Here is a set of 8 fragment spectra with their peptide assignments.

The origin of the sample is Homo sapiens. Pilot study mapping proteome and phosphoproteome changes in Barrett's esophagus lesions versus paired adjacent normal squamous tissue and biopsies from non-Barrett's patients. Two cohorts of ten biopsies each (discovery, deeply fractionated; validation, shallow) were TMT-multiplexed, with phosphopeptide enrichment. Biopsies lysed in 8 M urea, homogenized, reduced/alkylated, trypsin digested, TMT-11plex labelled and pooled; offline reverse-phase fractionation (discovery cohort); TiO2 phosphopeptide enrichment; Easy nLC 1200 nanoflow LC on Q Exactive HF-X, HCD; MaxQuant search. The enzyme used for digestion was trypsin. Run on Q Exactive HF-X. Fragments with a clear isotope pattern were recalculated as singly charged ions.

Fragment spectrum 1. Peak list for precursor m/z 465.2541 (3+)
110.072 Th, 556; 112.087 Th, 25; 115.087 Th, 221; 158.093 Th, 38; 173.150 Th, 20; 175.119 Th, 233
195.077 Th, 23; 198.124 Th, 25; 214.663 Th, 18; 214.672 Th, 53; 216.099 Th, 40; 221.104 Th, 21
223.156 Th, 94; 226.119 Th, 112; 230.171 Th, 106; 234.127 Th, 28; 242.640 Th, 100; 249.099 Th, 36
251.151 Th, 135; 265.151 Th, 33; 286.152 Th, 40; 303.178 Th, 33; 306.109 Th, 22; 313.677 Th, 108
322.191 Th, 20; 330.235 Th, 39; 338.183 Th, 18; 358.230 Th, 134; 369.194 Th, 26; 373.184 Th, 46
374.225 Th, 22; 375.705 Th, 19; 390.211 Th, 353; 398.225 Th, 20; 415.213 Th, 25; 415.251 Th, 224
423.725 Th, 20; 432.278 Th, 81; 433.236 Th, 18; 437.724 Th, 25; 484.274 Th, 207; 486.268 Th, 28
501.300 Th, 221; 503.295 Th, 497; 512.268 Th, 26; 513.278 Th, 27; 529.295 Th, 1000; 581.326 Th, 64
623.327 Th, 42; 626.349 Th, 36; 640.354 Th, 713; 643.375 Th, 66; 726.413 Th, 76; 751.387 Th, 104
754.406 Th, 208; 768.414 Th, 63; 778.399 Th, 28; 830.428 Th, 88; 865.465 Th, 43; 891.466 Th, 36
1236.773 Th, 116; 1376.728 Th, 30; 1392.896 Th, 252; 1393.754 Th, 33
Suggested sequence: [TMT6plex]-QGNPQHLSQR
Assignment confidence: confident
Mass error: -1.5 ppm
Assigned peaks:
110.072 Th, 556 (H immonium); 112.087 Th, 25 (R-NH3 immonium); 115.087 Th, 221 (?); 158.093 Th, 38 (y1-NH3+); 173.150 Th, 20 (?); 175.119 Th, 233 (y1+)
195.077 Th, 23 (?); 198.124 Th, 25 (int PQ-CO); 214.663 Th, 18 (?); 214.672 Th, 53 (?); 216.099 Th, 40 (int SQ); 221.104 Th, 21 (?)
223.156 Th, 94 (int HL-CO); 226.119 Th, 112 (int PQ); 230.171 Th, 106 (tag ion); 234.127 Th, 28 (?); 242.640 Th, 100 (?); 249.099 Th, 36 (?)
251.151 Th, 135 (int HL); 265.151 Th, 33 (?); 286.152 Th, 40 (y2-NH3+); 303.178 Th, 33 (y2+); 306.109 Th, 22 (?); 313.677 Th, 108 (?)
322.191 Th, 20 (?); 330.235 Th, 39 (a1+); 338.183 Th, 18 (int HLS); 358.230 Th, 134 (b1+); 369.194 Th, 26 (?); 373.184 Th, 46 (y3-NH3+)
374.225 Th, 22 (?); 375.705 Th, 19 (y6-H2O++); 390.211 Th, 353 (y3+); 398.225 Th, 20 (b2-NH3+); 415.213 Th, 25 (?); 415.251 Th, 224 (b2+)
423.725 Th, 20 (?); 432.278 Th, 81 (?); 433.236 Th, 18 (y7++); 437.724 Th, 25 (b6-NH3++); 484.274 Th, 207 (?); 486.268 Th, 28 (y4-NH3+)
501.300 Th, 221 (a3+); 503.295 Th, 497 (y4+); 512.268 Th, 26 (b3-NH3+); 513.278 Th, 27 (?); 529.295 Th, 1000 (b3+); 581.326 Th, 64 (?)
623.327 Th, 42 (y5-NH3+); 626.349 Th, 36 (b4+); 640.354 Th, 713 (y5+); 643.375 Th, 66 (?); 726.413 Th, 76 (a5+); 751.387 Th, 104 (y6-NH3+)
754.406 Th, 208 (b5+); 768.414 Th, 63 (y6+); 778.399 Th, 28 (?); 830.428 Th, 88 (?); 865.465 Th, 43 (y7+); 891.466 Th, 36 (b6+)
1236.773 Th, 116 (?); 1376.728 Th, 30 (?); 1392.896 Th, 252 (?); 1393.754 Th, 33 (precursor+)

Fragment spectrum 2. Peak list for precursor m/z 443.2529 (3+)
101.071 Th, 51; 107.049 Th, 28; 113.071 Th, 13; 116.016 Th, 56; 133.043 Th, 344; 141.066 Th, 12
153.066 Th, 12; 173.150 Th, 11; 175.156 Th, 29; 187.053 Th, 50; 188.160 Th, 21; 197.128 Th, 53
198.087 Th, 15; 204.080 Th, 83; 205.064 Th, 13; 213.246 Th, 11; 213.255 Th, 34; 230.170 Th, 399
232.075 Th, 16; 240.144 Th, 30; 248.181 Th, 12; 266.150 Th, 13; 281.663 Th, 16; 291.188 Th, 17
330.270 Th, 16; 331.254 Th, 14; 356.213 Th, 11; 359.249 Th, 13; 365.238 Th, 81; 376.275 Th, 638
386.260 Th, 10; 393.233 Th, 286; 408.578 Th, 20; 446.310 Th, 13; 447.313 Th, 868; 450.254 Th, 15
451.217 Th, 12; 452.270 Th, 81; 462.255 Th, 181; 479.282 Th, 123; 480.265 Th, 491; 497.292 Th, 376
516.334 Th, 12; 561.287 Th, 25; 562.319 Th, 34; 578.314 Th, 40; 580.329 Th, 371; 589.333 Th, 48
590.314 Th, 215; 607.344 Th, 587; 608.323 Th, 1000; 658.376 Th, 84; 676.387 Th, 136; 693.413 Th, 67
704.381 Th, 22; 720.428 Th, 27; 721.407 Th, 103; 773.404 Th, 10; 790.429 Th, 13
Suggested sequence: [TMT6plex]-YSQIC[Carbamidomethyl]AK[TMT6plex]
Assignment confidence: confident
Mass error: -0.2 ppm
Assigned peaks:
101.071 Th, 51 (Q immonium); 107.049 Th, 28 (?); 113.071 Th, 13 (?); 116.016 Th, 56 (?); 133.043 Th, 344 (C(cam) immonium); 141.066 Th, 12 (?)
153.066 Th, 12 (?); 173.150 Th, 11 (?); 175.156 Th, 29 (?); 187.053 Th, 50 (?); 188.160 Th, 21 (?); 197.128 Th, 53 (?)
198.087 Th, 15 (?); 204.080 Th, 83 (int C[Carbamidomethyl]A-CO); 205.064 Th, 13 (?); 213.246 Th, 11 (?); 213.255 Th, 34 (?); 230.170 Th, 399 (tag ion)
232.075 Th, 16 (int C[Carbamidomethyl]A); 240.144 Th, 30 (?); 248.181 Th, 12 (?); 266.150 Th, 13 (?); 281.663 Th, 16 (?); 291.188 Th, 17 (?)
330.270 Th, 16 (?); 331.254 Th, 14 (?); 356.213 Th, 11 (?); 359.249 Th, 13 (y1-NH3+); 365.238 Th, 81 (a1+); 376.275 Th, 638 (y1+)
386.260 Th, 10 (?); 393.233 Th, 286 (b1+); 408.578 Th, 20 (?); 446.310 Th, 13 (?); 447.313 Th, 868 (y2+); 450.254 Th, 15 (?)
451.217 Th, 12 (?); 452.270 Th, 81 (a2+); 462.255 Th, 181 (b2-H2O+); 479.282 Th, 123 (?); 480.265 Th, 491 (b2+); 497.292 Th, 376 (?)
516.334 Th, 12 (?); 561.287 Th, 25 (?); 562.319 Th, 34 (?); 578.314 Th, 40 (?); 580.329 Th, 371 (a3+); 589.333 Th, 48 (y3-H2O+)
590.314 Th, 215 (b3-H2O+); 607.344 Th, 587 (y3+); 608.323 Th, 1000 (b3+); 658.376 Th, 84 (?); 676.387 Th, 136 (?); 693.413 Th, 67 (a4+)
704.381 Th, 22 (b4-NH3+); 720.428 Th, 27 (y4+); 721.407 Th, 103 (b4+); 773.404 Th, 10 (?); 790.429 Th, 13 (?)

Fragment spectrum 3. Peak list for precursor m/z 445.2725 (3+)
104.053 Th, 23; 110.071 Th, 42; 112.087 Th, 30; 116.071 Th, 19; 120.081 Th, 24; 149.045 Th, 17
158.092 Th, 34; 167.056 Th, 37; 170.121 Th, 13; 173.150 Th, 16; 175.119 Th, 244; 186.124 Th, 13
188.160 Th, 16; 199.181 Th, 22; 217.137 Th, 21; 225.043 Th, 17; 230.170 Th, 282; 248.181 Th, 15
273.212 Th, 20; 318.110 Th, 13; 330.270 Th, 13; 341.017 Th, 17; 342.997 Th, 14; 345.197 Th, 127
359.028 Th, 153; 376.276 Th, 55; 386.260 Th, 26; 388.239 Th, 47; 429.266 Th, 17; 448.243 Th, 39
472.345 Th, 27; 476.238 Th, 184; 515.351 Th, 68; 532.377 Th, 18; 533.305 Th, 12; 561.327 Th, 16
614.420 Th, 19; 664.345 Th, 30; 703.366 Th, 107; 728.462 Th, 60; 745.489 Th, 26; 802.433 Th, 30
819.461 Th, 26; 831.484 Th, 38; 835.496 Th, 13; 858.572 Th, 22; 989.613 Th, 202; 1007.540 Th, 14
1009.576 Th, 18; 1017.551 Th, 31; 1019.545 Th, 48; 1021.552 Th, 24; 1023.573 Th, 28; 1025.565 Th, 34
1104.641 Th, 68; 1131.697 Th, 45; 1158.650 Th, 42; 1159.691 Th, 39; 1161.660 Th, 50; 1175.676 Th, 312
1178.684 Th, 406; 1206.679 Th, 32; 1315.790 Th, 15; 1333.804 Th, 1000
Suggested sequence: [TMT6plex]-DMINVK[TMT6plex]R
Assignment confidence: confident
Mass error: +0.3 ppm
Assigned peaks:
104.053 Th, 23 (M immonium); 110.071 Th, 42 (?); 112.087 Th, 30 (R-NH3 immonium); 116.071 Th, 19 (?); 120.081 Th, 24 (?); 149.045 Th, 17 (?)
158.092 Th, 34 (y1-NH3+); 167.056 Th, 37 (?); 170.121 Th, 13 (?); 173.150 Th, 16 (?); 175.119 Th, 244 (y1+); 186.124 Th, 13 (?)
188.160 Th, 16 (?); 199.181 Th, 22 (?); 217.137 Th, 21 (?); 225.043 Th, 17 (?); 230.170 Th, 282 (tag ion); 248.181 Th, 15 (?)
273.212 Th, 20 (?); 318.110 Th, 13 (?); 330.270 Th, 13 (?); 341.017 Th, 17 (?); 342.997 Th, 14 (?); 345.197 Th, 127 (b1+)
359.028 Th, 153 (?); 376.276 Th, 55 (?); 386.260 Th, 26 (?); 388.239 Th, 47 (?); 429.266 Th, 17 (?); 448.243 Th, 39 (a2+)
472.345 Th, 27 (?); 476.238 Th, 184 (b2+); 515.351 Th, 68 (y2-NH3+); 532.377 Th, 18 (y2+); 533.305 Th, 12 (?); 561.327 Th, 16 (a3+)
614.420 Th, 19 (y3-NH3+); 664.345 Th, 30 (?); 703.366 Th, 107 (b4+); 728.462 Th, 60 (y4-NH3+); 745.489 Th, 26 (y4+); 802.433 Th, 30 (b5+)
819.461 Th, 26 (?); 831.484 Th, 38 (?); 835.496 Th, 13 (?); 858.572 Th, 22 (y5+); 989.613 Th, 202 (y6+); 1007.540 Th, 14 (?)
1009.576 Th, 18 (?); 1017.551 Th, 31 (?); 1019.545 Th, 48 (?); 1021.552 Th, 24 (?); 1023.573 Th, 28 (?); 1025.565 Th, 34 (?)
1104.641 Th, 68 (?); 1131.697 Th, 45 (a6+); 1158.650 Th, 42 (?); 1159.691 Th, 39 (b6+); 1161.660 Th, 50 (?); 1175.676 Th, 312 (?)
1178.684 Th, 406 (?); 1206.679 Th, 32 (?); 1315.790 Th, 15 (?); 1333.804 Th, 1000 (precursor+)

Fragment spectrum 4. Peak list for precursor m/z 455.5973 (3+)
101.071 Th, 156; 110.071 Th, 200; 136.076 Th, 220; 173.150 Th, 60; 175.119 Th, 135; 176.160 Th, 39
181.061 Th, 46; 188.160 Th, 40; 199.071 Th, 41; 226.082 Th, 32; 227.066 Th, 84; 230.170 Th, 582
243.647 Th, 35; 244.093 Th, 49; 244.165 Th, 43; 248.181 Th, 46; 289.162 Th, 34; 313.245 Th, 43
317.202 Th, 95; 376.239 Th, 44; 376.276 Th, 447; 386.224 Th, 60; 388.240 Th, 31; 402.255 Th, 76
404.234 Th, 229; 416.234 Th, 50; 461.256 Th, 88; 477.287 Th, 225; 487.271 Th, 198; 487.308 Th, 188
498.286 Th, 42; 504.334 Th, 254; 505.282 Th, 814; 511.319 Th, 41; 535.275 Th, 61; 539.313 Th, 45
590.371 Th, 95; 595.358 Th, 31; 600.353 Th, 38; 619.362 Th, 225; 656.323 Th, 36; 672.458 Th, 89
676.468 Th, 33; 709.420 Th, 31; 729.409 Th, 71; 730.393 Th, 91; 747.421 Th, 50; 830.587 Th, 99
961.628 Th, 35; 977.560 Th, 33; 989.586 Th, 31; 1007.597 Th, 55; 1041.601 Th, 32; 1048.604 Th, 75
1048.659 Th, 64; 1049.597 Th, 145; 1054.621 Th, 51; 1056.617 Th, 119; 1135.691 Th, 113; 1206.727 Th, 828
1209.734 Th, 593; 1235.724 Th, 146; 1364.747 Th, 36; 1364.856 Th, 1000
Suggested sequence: [TMT6plex]-SSTIQDQK[TMT6plex]
Assignment confidence: confident
Mass error: -0.9 ppm
Assigned peaks:
101.071 Th, 156 (Q immonium); 110.071 Th, 200 (?); 136.076 Th, 220 (?); 173.150 Th, 60 (?); 175.119 Th, 135 (?); 176.160 Th, 39 (?)
181.061 Th, 46 (?); 188.160 Th, 40 (?); 199.071 Th, 41 (?); 226.082 Th, 32 (?); 227.066 Th, 84 (?); 230.170 Th, 582 (tag ion)
243.647 Th, 35 (?); 244.093 Th, 49 (?); 244.165 Th, 43 (?); 248.181 Th, 46 (?); 289.162 Th, 34 (?); 313.245 Th, 43 (?)
317.202 Th, 95 (b1+); 376.239 Th, 44 (a2+); 376.276 Th, 447 (y1+); 386.224 Th, 60 (b2-H2O+); 388.240 Th, 31 (?); 402.255 Th, 76 (?)
404.234 Th, 229 (b2+); 416.234 Th, 50 (?); 461.256 Th, 88 (?); 477.287 Th, 225 (a3+); 487.271 Th, 198 (b3-H2O+); 487.308 Th, 188 (y2-NH3+)
498.286 Th, 42 (?); 504.334 Th, 254 (y2+); 505.282 Th, 814 (b3+); 511.319 Th, 41 (?); 535.275 Th, 61 (?); 539.313 Th, 45 (?)
590.371 Th, 95 (?); 595.358 Th, 31 (?); 600.353 Th, 38 (b4-H2O+); 619.362 Th, 225 (y3+); 656.323 Th, 36 (?); 672.458 Th, 89 (?)
676.468 Th, 33 (?); 709.420 Th, 31 (?); 729.409 Th, 71 (y4-H2O+); 730.393 Th, 91 (y4-NH3+); 747.421 Th, 50 (y4+); 830.587 Th, 99 (?)
961.628 Th, 35 (?); 977.560 Th, 33 (?); 989.586 Th, 31 (?); 1007.597 Th, 55 (?); 1041.601 Th, 32 (?); 1048.604 Th, 75 (?)
1048.659 Th, 64 (?); 1049.597 Th, 145 (?); 1054.621 Th, 51 (?); 1056.617 Th, 119 (?); 1135.691 Th, 113 (?); 1206.727 Th, 828 (?)
1209.734 Th, 593 (?); 1235.724 Th, 146 (?); 1364.747 Th, 36 (?); 1364.856 Th, 1000 (?)

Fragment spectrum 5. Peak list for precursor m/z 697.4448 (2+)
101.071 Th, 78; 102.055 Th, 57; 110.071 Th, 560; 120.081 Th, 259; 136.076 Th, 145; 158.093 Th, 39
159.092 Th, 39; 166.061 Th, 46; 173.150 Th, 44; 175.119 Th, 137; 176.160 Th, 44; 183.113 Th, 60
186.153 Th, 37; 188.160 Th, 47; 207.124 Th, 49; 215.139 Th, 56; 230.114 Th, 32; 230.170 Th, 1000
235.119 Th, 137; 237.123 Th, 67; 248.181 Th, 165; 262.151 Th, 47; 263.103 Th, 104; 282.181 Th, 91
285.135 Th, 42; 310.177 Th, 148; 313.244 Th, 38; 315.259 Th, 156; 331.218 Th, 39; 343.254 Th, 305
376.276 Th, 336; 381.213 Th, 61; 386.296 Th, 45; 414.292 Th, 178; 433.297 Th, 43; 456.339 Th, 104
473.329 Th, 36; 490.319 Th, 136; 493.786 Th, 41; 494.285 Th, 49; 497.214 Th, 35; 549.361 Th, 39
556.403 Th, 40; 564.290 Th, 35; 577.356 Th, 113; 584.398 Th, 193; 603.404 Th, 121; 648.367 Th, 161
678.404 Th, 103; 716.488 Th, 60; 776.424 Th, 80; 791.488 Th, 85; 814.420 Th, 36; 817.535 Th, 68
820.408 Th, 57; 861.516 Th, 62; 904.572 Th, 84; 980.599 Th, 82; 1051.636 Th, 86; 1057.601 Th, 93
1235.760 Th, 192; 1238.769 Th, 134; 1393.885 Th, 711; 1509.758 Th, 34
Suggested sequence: [TMT6plex]-LAYTLLNK[TMT6plex]
Assignment confidence: confident
Mass error: +0.3 ppm
Assigned peaks:
101.071 Th, 78 (?); 102.055 Th, 57 (?); 110.071 Th, 560 (?); 120.081 Th, 259 (?); 136.076 Th, 145 (Y immonium); 158.093 Th, 39 (?)
159.092 Th, 39 (?); 166.061 Th, 46 (?); 173.150 Th, 44 (?); 175.119 Th, 137 (?); 176.160 Th, 44 (?); 183.113 Th, 60 (?)
186.153 Th, 37 (?); 188.160 Th, 47 (?); 207.124 Th, 49 (?); 215.139 Th, 56 (?); 230.114 Th, 32 (?); 230.170 Th, 1000 (tag ion)
235.119 Th, 137 (?); 237.123 Th, 67 (?); 248.181 Th, 165 (?); 262.151 Th, 47 (?); 263.103 Th, 104 (?); 282.181 Th, 91 (?)
285.135 Th, 42 (?); 310.177 Th, 148 (?); 313.244 Th, 38 (?); 315.259 Th, 156 (a1+); 331.218 Th, 39 (?); 343.254 Th, 305 (b1+)
376.276 Th, 336 (y1+); 381.213 Th, 61 (?); 386.296 Th, 45 (a2+); 414.292 Th, 178 (b2+); 433.297 Th, 43 (?); 456.339 Th, 104 (?)
473.329 Th, 36 (?); 490.319 Th, 136 (y2+); 493.786 Th, 41 (?); 494.285 Th, 49 (?); 497.214 Th, 35 (?); 549.361 Th, 39 (a3+)
556.403 Th, 40 (?); 564.290 Th, 35 (?); 577.356 Th, 113 (b3+); 584.398 Th, 193 (?); 603.404 Th, 121 (y3+); 648.367 Th, 161 (?)
678.404 Th, 103 (b4+); 716.488 Th, 60 (y4+); 776.424 Th, 80 (?); 791.488 Th, 85 (b5+); 814.420 Th, 36 (?); 817.535 Th, 68 (y5+)
820.408 Th, 57 (?); 861.516 Th, 62 (?); 904.572 Th, 84 (b6+); 980.599 Th, 82 (y6+); 1051.636 Th, 86 (y7+); 1057.601 Th, 93 (?)
1235.760 Th, 192 (?); 1238.769 Th, 134 (?); 1393.885 Th, 711 (precursor+); 1509.758 Th, 34 (?)

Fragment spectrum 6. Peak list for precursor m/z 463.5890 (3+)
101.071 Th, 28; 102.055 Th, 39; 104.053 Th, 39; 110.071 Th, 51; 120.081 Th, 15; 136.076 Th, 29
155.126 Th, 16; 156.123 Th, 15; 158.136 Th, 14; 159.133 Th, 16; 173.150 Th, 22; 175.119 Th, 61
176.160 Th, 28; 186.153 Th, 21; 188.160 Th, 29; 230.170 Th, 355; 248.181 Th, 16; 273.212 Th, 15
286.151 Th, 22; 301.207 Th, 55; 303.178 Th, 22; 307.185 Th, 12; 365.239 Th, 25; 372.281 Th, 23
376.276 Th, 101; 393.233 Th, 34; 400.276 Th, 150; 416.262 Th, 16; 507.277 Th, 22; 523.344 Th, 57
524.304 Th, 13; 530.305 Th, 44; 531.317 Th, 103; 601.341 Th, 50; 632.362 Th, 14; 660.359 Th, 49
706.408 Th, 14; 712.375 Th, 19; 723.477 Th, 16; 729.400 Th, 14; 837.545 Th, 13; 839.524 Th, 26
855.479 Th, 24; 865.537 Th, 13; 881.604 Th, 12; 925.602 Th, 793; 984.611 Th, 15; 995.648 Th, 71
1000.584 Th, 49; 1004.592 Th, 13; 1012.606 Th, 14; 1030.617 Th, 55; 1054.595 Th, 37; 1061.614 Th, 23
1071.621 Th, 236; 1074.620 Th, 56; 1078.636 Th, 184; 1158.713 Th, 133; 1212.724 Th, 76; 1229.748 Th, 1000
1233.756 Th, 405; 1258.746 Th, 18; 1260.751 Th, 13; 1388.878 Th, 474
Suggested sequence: [TMT6plex]-AVMEQANLQR
Assignment confidence: fairly confident
Mass error: +0.5 ppm
Assigned peaks:
101.071 Th, 28 (Q immonium); 102.055 Th, 39 (E immonium); 104.053 Th, 39 (M immonium); 110.071 Th, 51 (?); 120.081 Th, 15 (?); 136.076 Th, 29 (?)
155.126 Th, 16 (?); 156.123 Th, 15 (?); 158.136 Th, 14 (?); 159.133 Th, 16 (?); 173.150 Th, 22 (?); 175.119 Th, 61 (y1+)
176.160 Th, 28 (?); 186.153 Th, 21 (?); 188.160 Th, 29 (?); 230.170 Th, 355 (tag ion); 248.181 Th, 16 (?); 273.212 Th, 15 (a1+)
286.151 Th, 22 (y2-NH3+); 301.207 Th, 55 (b1+); 303.178 Th, 22 (y2+); 307.185 Th, 12 (?); 365.239 Th, 25 (?); 372.281 Th, 23 (a2+)
376.276 Th, 101 (?); 393.233 Th, 34 (?); 400.276 Th, 150 (b2+); 416.262 Th, 16 (y3+); 507.277 Th, 22 (?); 523.344 Th, 57 (?)
524.304 Th, 13 (?); 530.305 Th, 44 (y4+); 531.317 Th, 103 (b3+); 601.341 Th, 50 (y5+); 632.362 Th, 14 (a4+); 660.359 Th, 49 (b4+)
706.408 Th, 14 (?); 712.375 Th, 19 (y6-NH3+); 723.477 Th, 16 (?); 729.400 Th, 14 (y6+); 837.545 Th, 13 (?); 839.524 Th, 26 (?)
855.479 Th, 24 (?); 865.537 Th, 13 (?); 881.604 Th, 12 (?); 925.602 Th, 793 (?); 984.611 Th, 15 (?); 995.648 Th, 71 (?)
1000.584 Th, 49 (?); 1004.592 Th, 13 (?); 1012.606 Th, 14 (?); 1030.617 Th, 55 (?); 1054.595 Th, 37 (?); 1061.614 Th, 23 (?)
1071.621 Th, 236 (?); 1074.620 Th, 56 (?); 1078.636 Th, 184 (?); 1158.713 Th, 133 (?); 1212.724 Th, 76 (?); 1229.748 Th, 1000 (?)
1233.756 Th, 405 (?); 1258.746 Th, 18 (?); 1260.751 Th, 13 (?); 1388.878 Th, 474 (?)

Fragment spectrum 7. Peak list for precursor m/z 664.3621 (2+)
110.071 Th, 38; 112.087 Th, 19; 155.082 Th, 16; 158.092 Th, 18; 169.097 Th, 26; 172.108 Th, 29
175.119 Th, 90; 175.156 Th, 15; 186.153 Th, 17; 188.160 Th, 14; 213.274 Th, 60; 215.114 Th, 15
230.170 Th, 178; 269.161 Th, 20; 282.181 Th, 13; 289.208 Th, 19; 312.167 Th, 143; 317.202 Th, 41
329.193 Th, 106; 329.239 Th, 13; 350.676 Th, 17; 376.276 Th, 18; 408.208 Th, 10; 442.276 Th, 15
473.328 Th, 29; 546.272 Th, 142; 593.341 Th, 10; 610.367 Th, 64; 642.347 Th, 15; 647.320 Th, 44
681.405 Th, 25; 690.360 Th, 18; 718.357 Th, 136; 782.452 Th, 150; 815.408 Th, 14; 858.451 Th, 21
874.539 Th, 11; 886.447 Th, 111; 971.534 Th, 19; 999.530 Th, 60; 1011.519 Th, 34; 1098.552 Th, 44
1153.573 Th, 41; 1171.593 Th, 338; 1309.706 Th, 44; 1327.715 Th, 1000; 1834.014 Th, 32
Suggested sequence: [TMT6plex]-SGGDTAPALPGR
Assignment confidence: confident
Mass error: +0.1 ppm
Assigned peaks:
110.071 Th, 38 (?); 112.087 Th, 19 (R-NH3 immonium); 155.082 Th, 16 (?); 158.092 Th, 18 (y1-NH3+); 169.097 Th, 26 (?); 172.108 Th, 29 (?)
175.119 Th, 90 (y1+); 175.156 Th, 15 (?); 186.153 Th, 17 (?); 188.160 Th, 14 (?); 213.274 Th, 60 (?); 215.114 Th, 15 (y2-NH3+)
230.170 Th, 178 (tag ion); 269.161 Th, 20 (?); 282.181 Th, 13 (int PAL); 289.208 Th, 19 (a1+); 312.167 Th, 143 (y3-NH3+); 317.202 Th, 41 (b1+)
329.193 Th, 106 (y3+); 329.239 Th, 13 (?); 350.676 Th, 17 (?); 376.276 Th, 18 (?); 408.208 Th, 10 (?); 442.276 Th, 15 (y4+)
473.328 Th, 29 (?); 546.272 Th, 142 (b4+); 593.341 Th, 10 (y6-NH3+); 610.367 Th, 64 (y6+); 642.347 Th, 15 (?); 647.320 Th, 44 (b5+)
681.405 Th, 25 (y7+); 690.360 Th, 18 (a6+); 718.357 Th, 136 (b6+); 782.452 Th, 150 (y8+); 815.408 Th, 14 (b7+); 858.451 Th, 21 (a8+)
874.539 Th, 11 (?); 886.447 Th, 111 (b8+); 971.534 Th, 19 (a9+); 999.530 Th, 60 (b9+); 1011.519 Th, 34 (y11+); 1098.552 Th, 44 (?)
1153.573 Th, 41 (?); 1171.593 Th, 338 (?); 1309.706 Th, 44 (?); 1327.715 Th, 1000 (precursor+); 1834.014 Th, 32 (?)

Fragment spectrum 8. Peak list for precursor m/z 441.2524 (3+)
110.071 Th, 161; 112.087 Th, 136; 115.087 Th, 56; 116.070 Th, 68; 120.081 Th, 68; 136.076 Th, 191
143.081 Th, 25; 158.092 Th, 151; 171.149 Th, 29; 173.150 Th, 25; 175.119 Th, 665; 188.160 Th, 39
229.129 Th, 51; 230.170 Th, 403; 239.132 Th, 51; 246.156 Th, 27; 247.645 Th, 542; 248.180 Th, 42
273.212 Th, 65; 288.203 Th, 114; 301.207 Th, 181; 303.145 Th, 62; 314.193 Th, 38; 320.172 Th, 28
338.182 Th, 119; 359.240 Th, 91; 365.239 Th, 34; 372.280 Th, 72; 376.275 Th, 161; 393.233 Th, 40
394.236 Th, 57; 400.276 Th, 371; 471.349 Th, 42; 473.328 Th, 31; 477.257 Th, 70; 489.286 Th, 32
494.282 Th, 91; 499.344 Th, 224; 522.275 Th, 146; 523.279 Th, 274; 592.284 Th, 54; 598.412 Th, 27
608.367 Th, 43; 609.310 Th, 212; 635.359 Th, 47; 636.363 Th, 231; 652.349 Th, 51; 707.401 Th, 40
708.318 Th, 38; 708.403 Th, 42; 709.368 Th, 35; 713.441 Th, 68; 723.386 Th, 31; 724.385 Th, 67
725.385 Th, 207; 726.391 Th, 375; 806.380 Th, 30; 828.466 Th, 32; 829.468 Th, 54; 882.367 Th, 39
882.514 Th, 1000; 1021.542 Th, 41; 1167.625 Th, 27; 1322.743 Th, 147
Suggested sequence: [TMT6plex]-AVVVDDYRR
Assignment confidence: confident
Mass error: +0.1 ppm
Assigned peaks:
110.071 Th, 161 (?); 112.087 Th, 136 (R-NH3 immonium); 115.087 Th, 56 (?); 116.070 Th, 68 (?); 120.081 Th, 68 (?); 136.076 Th, 191 (Y immonium)
143.081 Th, 25 (?); 158.092 Th, 151 (y1-NH3+); 171.149 Th, 29 (?); 173.150 Th, 25 (?); 175.119 Th, 665 (y1+); 188.160 Th, 39 (?)
229.129 Th, 51 (?); 230.170 Th, 403 (tag ion); 239.132 Th, 51 (y3-NH3++); 246.156 Th, 27 (?); 247.645 Th, 542 (y3++); 248.180 Th, 42 (?)
273.212 Th, 65 (a1+); 288.203 Th, 114 (?); 301.207 Th, 181 (b1+); 303.145 Th, 62 (?); 314.193 Th, 38 (y2-NH3+); 320.172 Th, 28 (int YR)
338.182 Th, 119 (?); 359.240 Th, 91 (?); 365.239 Th, 34 (?); 372.280 Th, 72 (a2+); 376.275 Th, 161 (?); 393.233 Th, 40 (?)
394.236 Th, 57 (?); 400.276 Th, 371 (b2+); 471.349 Th, 42 (a3+); 473.328 Th, 31 (?); 477.257 Th, 70 (y3-NH3+); 489.286 Th, 32 (?)
494.282 Th, 91 (y3+); 499.344 Th, 224 (b3+); 522.275 Th, 146 (?); 523.279 Th, 274 (?); 592.284 Th, 54 (y4-NH3+); 598.412 Th, 27 (b4+)
608.367 Th, 43 (?); 609.310 Th, 212 (y4+); 635.359 Th, 47 (?); 636.363 Th, 231 (?); 652.349 Th, 51 (?); 707.401 Th, 40 (?)
708.318 Th, 38 (?); 708.403 Th, 42 (?); 709.368 Th, 35 (?); 713.441 Th, 68 (b5+); 723.386 Th, 31 (?); 724.385 Th, 67 (?)
725.385 Th, 207 (?); 726.391 Th, 375 (?); 806.380 Th, 30 (y6-NH3+); 828.466 Th, 32 (b6+); 829.468 Th, 54 (?); 882.367 Th, 39 (?)
882.514 Th, 1000 (?); 1021.542 Th, 41 (y8+); 1167.625 Th, 27 (?); 1322.743 Th, 147 (?)